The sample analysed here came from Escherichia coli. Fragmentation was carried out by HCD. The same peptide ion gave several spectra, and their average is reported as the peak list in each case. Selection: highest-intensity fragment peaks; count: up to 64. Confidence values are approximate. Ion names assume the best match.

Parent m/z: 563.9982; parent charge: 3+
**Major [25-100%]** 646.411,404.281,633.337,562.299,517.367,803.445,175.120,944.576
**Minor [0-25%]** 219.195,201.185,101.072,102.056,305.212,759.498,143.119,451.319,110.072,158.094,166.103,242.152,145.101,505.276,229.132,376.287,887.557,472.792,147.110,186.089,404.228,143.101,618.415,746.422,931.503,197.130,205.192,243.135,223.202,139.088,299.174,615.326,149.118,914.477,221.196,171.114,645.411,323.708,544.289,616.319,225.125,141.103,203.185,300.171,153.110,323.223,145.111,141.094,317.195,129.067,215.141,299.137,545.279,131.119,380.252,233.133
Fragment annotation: 101.072 = immonium Q, 102.056 = immonium E, 129.067 = internal AG, 143.119 = internal GI-CO, 158.094 = y1-NH3, 171.114 = internal GI, 175.120 = y1, 186.089 = internal QG, 215.141 = internal IE-CO, 225.125 = internal IE-H2O, 229.132 = y2-NH3, 242.152 = internal LQ, 243.135 = internal IE, 299.174 = internal LQG, 300.171 = y3-NH3, 305.212 = cleaved tag, 317.195 = y3, 376.287 = a1, 404.228 = y4, 404.281 = b1, 505.276 = y5, 517.367 = b2, 544.289 = y6-H2O, 562.299 = y6, 615.326 = y7-H2O, 618.415 = a3, 633.337 = y7, 646.411 = b3, 746.422 = y8, 759.498 = b4, 803.445 = y9, 887.557 = b5, 914.477 = y10-NH3, 931.503 = y10, 944.576 = b6
What it could be: {"[iTRAQ8plex]-VIELQGIAGTSAAR": 0.99}
Formula: C66[13C]7H128N21[15N]O23